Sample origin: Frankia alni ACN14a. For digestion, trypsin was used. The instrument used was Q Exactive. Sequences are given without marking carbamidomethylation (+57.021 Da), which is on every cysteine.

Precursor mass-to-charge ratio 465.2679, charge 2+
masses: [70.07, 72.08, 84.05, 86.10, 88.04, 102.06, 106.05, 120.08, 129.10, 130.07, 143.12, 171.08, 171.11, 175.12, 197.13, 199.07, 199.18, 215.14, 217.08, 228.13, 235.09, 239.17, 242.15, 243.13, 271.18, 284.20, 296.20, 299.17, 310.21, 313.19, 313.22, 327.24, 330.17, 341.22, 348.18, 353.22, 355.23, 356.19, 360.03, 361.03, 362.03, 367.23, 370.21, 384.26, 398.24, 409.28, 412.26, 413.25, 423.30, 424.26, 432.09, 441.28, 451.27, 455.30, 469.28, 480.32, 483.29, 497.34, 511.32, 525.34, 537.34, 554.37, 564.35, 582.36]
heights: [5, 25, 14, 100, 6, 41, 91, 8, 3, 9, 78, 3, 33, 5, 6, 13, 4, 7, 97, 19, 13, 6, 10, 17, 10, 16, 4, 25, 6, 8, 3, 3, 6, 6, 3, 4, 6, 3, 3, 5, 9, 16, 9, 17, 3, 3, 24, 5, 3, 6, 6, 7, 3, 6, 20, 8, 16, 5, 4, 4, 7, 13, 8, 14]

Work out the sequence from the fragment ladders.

Given a precursor m/z of 465.2679 and a charge of 2+, the neutral mass equals 928.521 Da.

y series, read from the C-terminus, starting from water plus a proton (19.018):
y1 106.05: +87.03 = S
y2 235.09: +129.04 = E
y3 348.18: +113.09 = L/I
Last y -> MH+ (whole peptide): 581.35 = unidentified residues

b series read N-terminus first; origin at a proton (1.007):
b2 171.11: +170.10 = tentatively A + V, or G + L/I, order unknown
b3 228.13: +57.02 = G
b4 299.17: +71.04 = A
b5 412.26: +113.09 = L/I
b6 469.28: +57.02 = G
b7 582.36: +113.08 = L/I
Spacing between the final b ion and MH+ minus water: 329.16 = unidentified residues

These steps get as far as [170.10]GALGLLES, leaving the gaps open. I and L are not distinguished.

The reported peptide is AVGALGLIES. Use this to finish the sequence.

The gap of 170.10 is AV, calculated 170.106.
Total: 928.523 Da calculated, 928.521 Da from the precursor.

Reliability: very strong, 99%
Labelled peaks: imm V (72.08) | imm E-H2O (84.05) | imm L/I (86.10) | y1-H2O (88.04) | imm E (102.06) | y1 (106.05) | a2 (143.12) | b2 (171.11) | internal IE-CO (215.14) | y2-H2O (217.08) | b3 (228.13) | y2 (235.09) | internal GAL (242.15) | internal IE (243.13) | a4 (271.18) | internal LGL (284.20) | b4 (299.17) | y3-H2O (330.17) | internal VGAL (341.22) | y3 (348.18) | internal ALGL (355.23) | a5 (384.26) | b5 (412.26) | a6 (441.28) | b6-H2O (451.27) | b6 (469.28) | a7 (554.37) | b7-H2O (564.35) | b7 (582.36)